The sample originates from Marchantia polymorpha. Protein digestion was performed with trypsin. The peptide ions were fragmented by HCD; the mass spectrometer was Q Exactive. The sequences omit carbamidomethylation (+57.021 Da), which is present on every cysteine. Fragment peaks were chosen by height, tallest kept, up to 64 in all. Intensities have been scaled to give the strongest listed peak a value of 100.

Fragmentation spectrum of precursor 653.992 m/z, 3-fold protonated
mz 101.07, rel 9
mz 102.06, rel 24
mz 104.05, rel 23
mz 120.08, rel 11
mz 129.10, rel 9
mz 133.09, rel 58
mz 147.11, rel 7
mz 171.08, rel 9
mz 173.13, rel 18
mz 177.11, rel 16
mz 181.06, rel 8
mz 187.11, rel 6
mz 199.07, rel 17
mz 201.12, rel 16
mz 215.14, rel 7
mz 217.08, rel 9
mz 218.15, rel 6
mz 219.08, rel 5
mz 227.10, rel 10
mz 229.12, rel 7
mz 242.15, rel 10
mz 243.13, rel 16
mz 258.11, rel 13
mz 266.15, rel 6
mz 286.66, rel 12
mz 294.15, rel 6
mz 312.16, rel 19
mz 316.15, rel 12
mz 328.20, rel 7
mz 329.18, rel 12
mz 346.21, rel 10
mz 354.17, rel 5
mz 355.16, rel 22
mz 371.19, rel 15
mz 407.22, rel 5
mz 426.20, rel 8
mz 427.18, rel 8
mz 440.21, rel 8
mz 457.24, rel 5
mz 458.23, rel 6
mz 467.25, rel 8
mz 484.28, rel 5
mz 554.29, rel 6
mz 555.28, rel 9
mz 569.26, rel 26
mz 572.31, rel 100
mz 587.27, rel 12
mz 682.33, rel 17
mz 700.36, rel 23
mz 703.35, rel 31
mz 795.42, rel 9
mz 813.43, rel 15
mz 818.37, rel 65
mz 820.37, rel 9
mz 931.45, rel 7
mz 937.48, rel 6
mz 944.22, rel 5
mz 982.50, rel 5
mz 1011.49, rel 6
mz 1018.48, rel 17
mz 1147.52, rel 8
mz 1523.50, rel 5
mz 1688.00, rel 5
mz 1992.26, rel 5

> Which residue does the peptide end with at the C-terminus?
Lysine, K.

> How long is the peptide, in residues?
17 residues.

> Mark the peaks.
147.11 [y(1)]; 218.15 [y(2)]; 346.21 [y(3)]; 572.31 [y(5)]; 286.66 [y(5)^2]; 703.35 [y(6)]; 818.37 [y(7)]; 931.45 [y(8)]; 1018.48 [y(9)]; 1147.52 [y(10)]; 217.08 [b(2)]; 458.23 [b(4)]; 587.27 [b(5)]; 700.36 [b(6)]; 813.43 [b(7)]; 129.10 [y(1)-H2O]; 201.12 [y(2)-NH3]; 328.20 [y(3)-H2O]; 329.18 [y(3)-NH3]; 457.24 [y(4)-H2O]; 554.29 [y(5)-H2O]; 555.28 [y(5)-NH3]; 199.07 [b(2)-H2O]; 312.16 [b(3)-H2O]; 440.21 [b(4)-H2O]; 569.26 [b(5)-H2O]; 682.33 [b(6)-H2O]; 795.42 [b(7)-H2O]; 1011.49 [b(9)-H2O]; 102.06 [a(1)]; 215.14 [internal-EL-CO]; 227.10 [internal-PE]; 229.12 [internal-LD]; 242.15 [internal-LQ]; 243.13 [internal-EL]; 258.11 [internal-QE]; 316.15 [internal-SLD]; 355.16 [internal-PEQ]; 371.19 [internal-LQE]; 426.20 [internal-PEQA]; 484.28 [internal-LQEL]; 101.07 [immonium Q]; 104.05 [immonium M]

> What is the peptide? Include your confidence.
ESLQELIESLDMPEQAK (99%)

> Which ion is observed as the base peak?
m/z 572.31 is due to y(5), that is, the last 5 residues (PEQAK), charge 1+.

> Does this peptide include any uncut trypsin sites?
No site was missed.

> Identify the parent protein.
Adenylosuccinate lyase (AXG93_2752s1670, A0A176VV32), residues 512 to 528.

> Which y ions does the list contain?
y1, y2, y3, y5, y6, y7, y8, y9 and y10.